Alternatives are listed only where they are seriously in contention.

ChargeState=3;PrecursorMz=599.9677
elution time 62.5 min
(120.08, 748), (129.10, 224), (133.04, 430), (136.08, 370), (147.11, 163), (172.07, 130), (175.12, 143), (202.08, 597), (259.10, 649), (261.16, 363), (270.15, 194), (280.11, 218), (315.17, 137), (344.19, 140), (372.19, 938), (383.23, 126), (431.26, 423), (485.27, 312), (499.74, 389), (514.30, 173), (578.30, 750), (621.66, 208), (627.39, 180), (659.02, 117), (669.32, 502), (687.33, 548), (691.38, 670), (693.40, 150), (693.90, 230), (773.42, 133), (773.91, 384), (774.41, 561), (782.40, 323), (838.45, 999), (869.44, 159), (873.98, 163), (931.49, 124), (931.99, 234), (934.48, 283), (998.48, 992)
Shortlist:
* [+57.0215]-SNILDSIC[+57.0215]FIM[+15.9949]GINK (prob. 65%)
Observed mass: 1796.881 Da
Annotated peaks:
* 147.11 = y1
* 261.16 = y2
* 431.26 = y4
* 578.30 = y5
* 691.38 = y6
* 838.45 = y7
* 998.48 = y8
* 499.74 = y8(2+)
* 259.10 = b2
* 372.19 = b3
* 485.27 = b4
* 687.33 = b6
* 129.10 = y1-H2O
* 514.30 = y5-CH4SO
* 934.48 = y8-CH4SO
* 669.32 = b6-H2O
* 782.40 = b7-H2O
* 344.19 = a3
* 120.08 = Imm-F
* 133.04 = Imm-C(cam)

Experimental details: The sample under study is from Caenorhabditis elegans. The study asks how the C. elegans dosage compensation condensin IDC is recruited to the X chromosomes and identifies SDC-3 as an adaptor binding the DPY-27 elbow. Purified recombinant condensin IDC subcomplexes and SDC-3 fragments were cross-linked with BS3 and analysed by cross-linking mass spectrometry to support cryo-EM structural modelling. Conditions of this sample: treatment: BS3 cross-linking; dose: 0.5 mM BS3; extract: in-gel trypsin digest of cross-linked bands. Protease for the digest: trypsin. Data acquired on Orbitrap Ascend.